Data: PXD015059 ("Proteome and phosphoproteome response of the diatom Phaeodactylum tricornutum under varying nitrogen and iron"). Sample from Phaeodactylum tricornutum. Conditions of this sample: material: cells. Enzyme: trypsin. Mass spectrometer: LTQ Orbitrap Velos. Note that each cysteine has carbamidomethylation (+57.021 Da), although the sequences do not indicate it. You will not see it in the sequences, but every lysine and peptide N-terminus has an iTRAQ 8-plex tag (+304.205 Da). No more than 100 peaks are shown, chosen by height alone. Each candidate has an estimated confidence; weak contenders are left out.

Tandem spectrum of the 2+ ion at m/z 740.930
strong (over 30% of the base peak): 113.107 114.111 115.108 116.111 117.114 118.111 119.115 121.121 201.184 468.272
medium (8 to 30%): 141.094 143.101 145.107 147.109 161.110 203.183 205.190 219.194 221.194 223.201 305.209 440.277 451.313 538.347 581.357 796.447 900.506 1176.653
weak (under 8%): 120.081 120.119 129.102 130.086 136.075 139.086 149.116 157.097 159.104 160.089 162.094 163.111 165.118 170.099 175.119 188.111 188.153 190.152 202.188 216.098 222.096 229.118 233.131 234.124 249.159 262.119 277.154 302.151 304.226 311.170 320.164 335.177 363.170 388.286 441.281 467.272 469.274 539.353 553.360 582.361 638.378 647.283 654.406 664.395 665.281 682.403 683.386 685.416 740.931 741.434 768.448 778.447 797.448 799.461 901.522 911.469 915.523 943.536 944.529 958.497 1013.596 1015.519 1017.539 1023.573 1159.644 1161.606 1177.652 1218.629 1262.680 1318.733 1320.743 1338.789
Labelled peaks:
- reporter ion, 121.121
- reporter ion, 119.115
- reporter ion, 117.114
- b(1), 468.272
- reporter ion, 113.107
- reporter ion, 116.111
- reporter ion, 118.111
- reporter ion, 114.111
- reporter ion, 115.108
- b(2), 581.357
- a(1), 440.277
- cleaved tag, 305.209
- y(1), 451.313
- b(4), 796.447
- y(2), 538.347
- y(5), 900.506
- b(1) 13C, 469.274
- y(3), 685.416
- a(2), 553.360
- imm(Y), 136.075
- y(4), 799.461
- y(6), 1013.596
- b(3)-H2O, 664.395
- b(3), 682.403
- b(2) 13C, 582.361
- p 2+, 740.931
- b(4) 13C, 797.448
- reporter ion, 120.119
- p 2+ 13C, 741.434
- b(4)-H2O, 778.447
- a(1) 13C, 441.281
- a(3), 654.406
- y(2) 13C, 539.353
- a(4), 768.448
Proposed peptide: YITNFSK
ID confidence: confident
Competing matches: n/a
Modifications: only the fixed ones
Molecular formula: C55[13C]14H109N15[15N]2O18
Bond coverage: 6 of 6
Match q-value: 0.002
Source protein: Small ribosomal subunit protein bS6c (rps6, A0T0L0)
Stretches of unproven order: none